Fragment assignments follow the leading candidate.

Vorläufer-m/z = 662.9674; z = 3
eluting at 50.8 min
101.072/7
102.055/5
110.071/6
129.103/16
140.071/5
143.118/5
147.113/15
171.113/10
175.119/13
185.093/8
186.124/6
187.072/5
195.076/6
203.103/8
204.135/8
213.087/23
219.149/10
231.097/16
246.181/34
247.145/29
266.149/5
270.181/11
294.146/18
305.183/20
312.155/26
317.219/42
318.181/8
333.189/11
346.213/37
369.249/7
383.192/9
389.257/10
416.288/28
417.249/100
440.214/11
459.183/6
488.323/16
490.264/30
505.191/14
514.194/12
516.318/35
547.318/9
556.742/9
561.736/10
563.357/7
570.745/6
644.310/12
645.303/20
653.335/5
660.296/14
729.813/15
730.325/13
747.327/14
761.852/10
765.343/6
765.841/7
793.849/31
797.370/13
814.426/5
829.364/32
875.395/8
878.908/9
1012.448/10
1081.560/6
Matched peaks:
m/z 101.072: immonium Q
m/z 102.055: a_1
m/z 110.071: immonium H
m/z 175.119: y_1
m/z 203.103: a_2
m/z 213.087: b_2-H2O
m/z 231.097: b_2
m/z 312.155: b_3-H2O
m/z 333.189: y_3
m/z 383.192: b_4-H2O
m/z 440.214: b_5-H2O
m/z 660.296: y_6
m/z 729.813: y_13^2
m/z 747.327: y_7
m/z 761.852: y_15-CH4SO^2
m/z 765.343: y_14^2
m/z 765.841: y_14^2 iso1
m/z 793.849: y_15^2
m/z 797.370: y_16-CH4SO^2
m/z 829.364: y_16^2
m/z 875.395: y_8
m/z 878.908: y_17^2
m/z 1012.448: y_9
Top candidate: ETVAGAGELM[Oxidation]HQSPDDASR 0.99
PTMs: oxidation on M10
Calculated monoisotopic mass: 1985.8749 Da
Mass error: +2.8 ppm
Backbone bonds with an ion: 11 of 18
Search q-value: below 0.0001
Order not shown by the fragments: E1-T2, G7-M10, P14-D16, A17-S18

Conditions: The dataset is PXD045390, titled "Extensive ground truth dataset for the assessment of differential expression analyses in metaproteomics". The proteins had been digested by trypsin. MS2 spectra: HCD, acquired on Orbitrap Exploris 480.